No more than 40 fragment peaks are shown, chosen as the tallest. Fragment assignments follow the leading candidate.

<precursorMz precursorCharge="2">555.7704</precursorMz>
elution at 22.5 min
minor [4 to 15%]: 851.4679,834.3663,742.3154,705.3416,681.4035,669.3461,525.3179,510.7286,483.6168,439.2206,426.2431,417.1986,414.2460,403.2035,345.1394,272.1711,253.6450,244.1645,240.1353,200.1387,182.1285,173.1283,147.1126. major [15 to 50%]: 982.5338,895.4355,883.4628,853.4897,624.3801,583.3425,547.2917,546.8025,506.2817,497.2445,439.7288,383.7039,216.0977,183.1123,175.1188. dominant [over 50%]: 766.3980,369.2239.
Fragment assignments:
175.12  y1+
272.17  y2+
369.22  y3+
506.28  y4+
253.65  y4++
669.35  y5+
766.40  y6+
383.70  y6++
895.44  y7+
216.10  b2+
345.14  b3+
742.32  b6+
439.22  y7-H2O++
Potential peptides:
1) TNEPYHPPR: 0.99
Modified residues: none
Elemental formula: C49H71N15O15
Cleavages seen: 7 of 8
Order not fixed by the main ion series: T1-N2

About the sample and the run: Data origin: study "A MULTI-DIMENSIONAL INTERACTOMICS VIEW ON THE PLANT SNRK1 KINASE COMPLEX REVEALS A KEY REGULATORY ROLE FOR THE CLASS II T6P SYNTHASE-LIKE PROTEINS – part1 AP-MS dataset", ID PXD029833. The sample originates from Arabidopsis thaliana. Peptides were produced with trypsin as the protease.